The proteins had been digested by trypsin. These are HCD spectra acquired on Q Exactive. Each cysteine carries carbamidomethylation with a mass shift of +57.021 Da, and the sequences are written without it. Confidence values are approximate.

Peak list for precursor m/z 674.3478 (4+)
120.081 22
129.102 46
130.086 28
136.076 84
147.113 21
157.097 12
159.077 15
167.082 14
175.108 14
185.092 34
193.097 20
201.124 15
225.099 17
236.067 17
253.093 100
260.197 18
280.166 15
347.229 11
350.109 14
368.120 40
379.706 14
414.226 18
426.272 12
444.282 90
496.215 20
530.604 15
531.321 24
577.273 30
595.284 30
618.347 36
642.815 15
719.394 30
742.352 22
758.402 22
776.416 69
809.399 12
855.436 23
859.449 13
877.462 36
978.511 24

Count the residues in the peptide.
A total of 25 residues.

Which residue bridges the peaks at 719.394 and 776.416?
Spacing 57.022 -> glycine (G), residue mass 57.021.

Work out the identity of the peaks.
147.113,y1 +K
260.197,y2 +L
347.229,y3 +S
444.282,y4 +P
618.347,y6 +SS
719.394,y7 +T
776.416,y8 +G
877.462,y9 +T
978.511,y10 +T
253.093,b2 +DH
368.120,b3 +D
496.215,b4 +K
595.284,b5 +V
742.352,b6 +F
855.436,b7 +L
642.815,b11 2+
809.399,b14 2+ +IGY
129.102,y1-H2O
130.086,y1-NH3
426.272,y4-H2O
758.402,y8-H2O
379.706,y8-H2O 2+
859.449,y9-H2O
350.109,b3-H2O
577.273,b5-H2O
225.099,a2
157.097,int. SP-CO
159.077,int. TG
167.082,int. SP-H2O
185.092,int. SP
201.124,int. VT
120.081,imm(F)
136.076,imm(Y)

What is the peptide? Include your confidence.
  DHDKVFLGDKEIGYVTTGTSSPSLK	99%

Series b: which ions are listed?
b2, b3, b4, b5, b6, b7, b11 and b14.